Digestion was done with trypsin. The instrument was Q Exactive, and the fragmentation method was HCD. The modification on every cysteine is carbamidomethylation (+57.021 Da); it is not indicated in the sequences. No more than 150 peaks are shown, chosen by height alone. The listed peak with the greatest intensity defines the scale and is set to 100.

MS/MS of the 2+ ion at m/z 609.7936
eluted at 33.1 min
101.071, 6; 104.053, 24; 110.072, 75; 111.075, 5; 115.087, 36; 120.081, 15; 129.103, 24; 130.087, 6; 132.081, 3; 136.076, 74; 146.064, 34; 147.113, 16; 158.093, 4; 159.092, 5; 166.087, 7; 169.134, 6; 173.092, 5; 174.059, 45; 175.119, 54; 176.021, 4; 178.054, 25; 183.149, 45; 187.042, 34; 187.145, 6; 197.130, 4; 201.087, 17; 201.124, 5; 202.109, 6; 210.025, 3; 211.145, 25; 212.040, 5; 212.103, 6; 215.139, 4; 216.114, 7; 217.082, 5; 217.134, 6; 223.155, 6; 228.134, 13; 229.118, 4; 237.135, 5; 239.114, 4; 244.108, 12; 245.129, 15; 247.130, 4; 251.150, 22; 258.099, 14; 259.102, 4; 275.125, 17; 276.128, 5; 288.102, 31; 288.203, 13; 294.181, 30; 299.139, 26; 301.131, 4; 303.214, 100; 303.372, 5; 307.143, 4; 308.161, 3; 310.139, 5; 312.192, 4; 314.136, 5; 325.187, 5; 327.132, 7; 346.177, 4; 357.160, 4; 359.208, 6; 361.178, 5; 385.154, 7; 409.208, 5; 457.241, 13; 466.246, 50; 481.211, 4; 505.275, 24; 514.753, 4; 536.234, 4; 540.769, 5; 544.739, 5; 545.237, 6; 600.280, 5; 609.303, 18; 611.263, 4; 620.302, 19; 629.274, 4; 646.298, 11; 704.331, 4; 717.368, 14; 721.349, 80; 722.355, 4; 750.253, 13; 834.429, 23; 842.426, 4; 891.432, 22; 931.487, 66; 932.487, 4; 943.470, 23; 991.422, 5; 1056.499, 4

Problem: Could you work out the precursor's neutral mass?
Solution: Mass (neutral) 1217.573 Da, computed as (m/z − 1.00728) × 2.

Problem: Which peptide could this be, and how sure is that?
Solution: (ac)-MNPLTDSDKR
Conf.: 0.99

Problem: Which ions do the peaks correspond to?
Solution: 303.214 [y2], 721.349 [y6], 931.487 [y8], 175.119 [y1], 466.246 [y8^2], 174.059 [b1], 183.149 [int. PL-28], 146.064 [a1], 288.102 [b2], 294.181 [int. PLT-18], 211.145 [int. PL], 505.275 [y4], 104.053 [Imm-M], 834.429 [y7], 620.302 [y5], 457.241 [y8-18^2], 385.154 [b3], 187.145 [int. LT-28], 212.103 [int. NP], 217.082 [int. TD], 361.178 [y6^2], 325.187 [int. NPL], 409.208 [y7-17^2], 514.753 [y9-17^2], 629.274 [int. PLTDSD], 932.487 [y8+i], 722.355 [y6+i], 312.192 [int. PLT], 481.211 [b4-17], 357.160 [a3], 215.139 [int. LT], 158.093 [y1-17], 197.130 [int. LT-18]

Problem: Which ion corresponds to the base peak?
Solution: Identity of m/z 303.214: y2 - the last 2 residues (KR), charge 1+.

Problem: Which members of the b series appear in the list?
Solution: b1, b2 and b3.